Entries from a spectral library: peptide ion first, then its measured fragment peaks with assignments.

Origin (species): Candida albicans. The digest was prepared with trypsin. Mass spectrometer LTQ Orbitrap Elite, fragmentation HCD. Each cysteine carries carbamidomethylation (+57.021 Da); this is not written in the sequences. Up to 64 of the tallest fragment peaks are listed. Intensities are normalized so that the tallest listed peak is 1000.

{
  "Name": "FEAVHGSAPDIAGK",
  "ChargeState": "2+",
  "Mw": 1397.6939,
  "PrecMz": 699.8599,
  "peaks": [[101.072,128],[102.056,88,"imm(E)"],[104.054,72],[110.072,463,"imm(H)"],[120.082,755,"imm(F)"],[129.103,543,"y1-H2O"],[130.087,196,"y1-NH3"],[133.044,119],[136.077,339],[147.114,331,"y1"],[157.134,57],[159.092,125],[169.098,74],[169.135,58],[171.114,73],[173.130,56],[175.120,109],[182.082,67],[185.130,64],[185.166,280],[186.125,95,"y2-H2O"],[197.130,79],[199.109,93],[201.125,58],[204.135,340,"y2"],[213.161,126],[217.135,87],[226.120,56],[226.156,69],[227.104,91],[227.177,62],[244.167,443],[245.130,91],[249.125,98,"a2"],[274.124,102],[275.173,193,"y3"],[277.120,256,"b2"],[288.205,56],[296.198,69],[341.220,1000],[345.162,119],[348.157,238,"b3"],[355.164,103],[364.168,115],[387.209,184],[388.258,86,"y4"],[458.247,81],[476.749,191,"y10^2+"],[483.224,76],[565.240,65],[584.286,75,"b5"],[596.309,70],[600.340,101,"y6"],[621.306,119],[624.309,62],[687.362,66],[734.391,79],[799.378,83,"b8"],[814.416,105],[815.429,231,"y9"],[952.491,137,"y10"],[1011.456,101,"b10"],[1024.516,68],[1187.554,60]]
}
Confidence in the match: 0.99

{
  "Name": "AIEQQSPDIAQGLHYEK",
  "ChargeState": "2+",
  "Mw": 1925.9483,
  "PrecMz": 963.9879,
  "peaks": [[101.072,194,"imm(Q)"],[102.056,110,"imm(E)"],[110.072,207,"imm(H)"],[129.067,194],[129.103,183,"y1-H2O"],[130.087,90,"y1-NH3"],[136.076,101,"imm(Y)"],[146.094,107],[147.077,155],[147.114,180,"y1"],[157.135,810,"a2"],[175.120,112],[185.130,672,"b2"],[213.088,106,"internal PD"],[216.099,93,"internal QS"],[239.115,98],[240.099,654,"internal EQ-H2O"],[244.167,162],[257.126,254,"internal QQ"],[258.110,407,"internal EQ"],[276.158,98,"y2"],[284.125,119],[301.131,101,"internal HY"],[314.173,232,"b3"],[327.132,131],[331.200,124],[351.132,97],[368.158,200,"internal EQQ-H2O"],[369.140,93],[386.169,129,"internal EQQ"],[439.223,222,"y3"],[442.235,152,"b4"],[455.187,99],[459.260,85],[467.267,102],[499.327,146],[508.208,158],[570.296,168,"b5"],[576.282,479,"y4"],[621.287,89],[635.826,87,"y11^2+"],[657.325,167,"b6"],[689.369,118,"y5"],[706.399,173],[746.389,321,"y6"],[798.401,99,"y14-H2O^2+"],[798.896,132,"y14-NH3^2+"],[799.388,126],[832.442,119],[857.423,115,"y7-NH3"],[874.445,144,"y7"],[945.485,489,"y8"],[966.429,146],[995.498,85],[1058.573,205,"y9"],[1124.539,90],[1166.584,102],[1173.601,101,"y10"],[1253.626,86,"y11-NH3"],[1270.652,1000,"y11"],[1357.683,579,"y12"],[1468.720,205,"y13-NH3"],[1485.743,109,"y13"],[1596.778,93,"y14-NH3"]]
}
Confidence in the match: 0.99